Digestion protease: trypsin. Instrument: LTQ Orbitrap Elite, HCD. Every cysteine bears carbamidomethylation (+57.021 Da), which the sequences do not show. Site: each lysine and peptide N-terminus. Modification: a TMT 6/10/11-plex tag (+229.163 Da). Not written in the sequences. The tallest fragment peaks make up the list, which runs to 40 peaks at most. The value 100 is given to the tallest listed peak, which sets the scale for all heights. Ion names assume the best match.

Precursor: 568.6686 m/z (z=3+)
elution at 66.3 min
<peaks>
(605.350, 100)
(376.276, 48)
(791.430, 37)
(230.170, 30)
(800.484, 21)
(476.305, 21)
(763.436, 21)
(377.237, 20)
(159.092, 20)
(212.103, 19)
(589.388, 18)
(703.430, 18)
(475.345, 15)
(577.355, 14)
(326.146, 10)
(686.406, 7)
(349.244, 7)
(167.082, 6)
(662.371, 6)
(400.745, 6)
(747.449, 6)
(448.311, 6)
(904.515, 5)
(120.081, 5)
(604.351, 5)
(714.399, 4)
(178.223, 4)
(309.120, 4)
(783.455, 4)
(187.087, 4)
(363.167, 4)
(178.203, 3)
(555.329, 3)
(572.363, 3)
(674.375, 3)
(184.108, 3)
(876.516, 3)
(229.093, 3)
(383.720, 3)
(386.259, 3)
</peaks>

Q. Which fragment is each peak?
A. 376.276 is y(1) +K, 475.345 is y(2) +V, 589.388 is y(3) +N, 703.430 is y(4) +N, 800.484 is y(5) +P, 400.745 is y(5)^2, 377.237 is b(1) +F, 476.305 is b(2) +V, 605.350 is b(3) +E, 791.430 is b(4) +W, 904.515 is b(5) +I, 572.363 is y(3)-17, 686.406 is y(4)-17, 783.455 is y(5)-17, 349.244 is a(1), 448.311 is a(2), 577.355 is a(3), 763.436 is a(4), 876.516 is a(5), 184.108 is int. PN-28, 212.103 is int. PN, 229.093 is int. NN, 326.146 is int. PNN, 120.081 is imm(F), 159.092 is imm(W), 230.170 is cleaved tag

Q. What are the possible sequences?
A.
1. FVEWIPNNVK 99%

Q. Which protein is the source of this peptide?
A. Tubulin beta-3 chain (Tubb3, Q9ERD7), residues 341 to 350 (shared; other genes: 7).